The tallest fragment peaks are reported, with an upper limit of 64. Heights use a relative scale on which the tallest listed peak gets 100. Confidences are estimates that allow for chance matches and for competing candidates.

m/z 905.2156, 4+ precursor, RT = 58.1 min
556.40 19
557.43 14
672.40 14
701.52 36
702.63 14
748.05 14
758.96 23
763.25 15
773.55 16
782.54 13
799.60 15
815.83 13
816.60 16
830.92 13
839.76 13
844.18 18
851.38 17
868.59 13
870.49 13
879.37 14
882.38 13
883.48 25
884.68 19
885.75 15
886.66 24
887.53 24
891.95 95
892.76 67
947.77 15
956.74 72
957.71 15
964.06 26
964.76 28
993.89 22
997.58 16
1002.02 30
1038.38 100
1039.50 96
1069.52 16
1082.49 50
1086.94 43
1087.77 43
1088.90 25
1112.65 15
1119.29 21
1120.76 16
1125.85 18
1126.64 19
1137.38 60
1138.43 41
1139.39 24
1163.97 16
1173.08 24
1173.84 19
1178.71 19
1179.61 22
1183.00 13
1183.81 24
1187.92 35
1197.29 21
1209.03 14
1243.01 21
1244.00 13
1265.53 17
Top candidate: KVLLDDAELDLDTTYEPFERPLGEELLEPTR via the M+1 peak (0.85)
Elemental formula: C161H254N38O56
Calculated mass: 3615.8196 Da
Share of listed intensity explained: 21%
Bonds covered: 6 of 30
Protein match: Phosphoribosylformylglycinamidine cyclo-ligase (purM, P12043)
Position in protein: 196-226
Species: Bacillus subtilis
Observed mass: 3616.833 Da (M+1 peak)
What each peak is: {"891.95": "y15^2+", "956.74": "y16^2+", "1038.38": "y17^2+", "997.58": "b9", "1112.65": "b10", "1082.49": "b28^3+"}

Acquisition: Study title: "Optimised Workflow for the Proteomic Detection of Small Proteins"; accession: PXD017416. This sample is of Bacillus subtilis subsp. subtilis str. 168 origin. Conditions of this sample: strain: 168 trp+; material: cells (intracellular proteins); extract: Arg-C digest; method: LTQ Orbitrap Elite, CID. Peptide fragmentation: CID. MS2 resolution: low (0.5 m/z tolerance).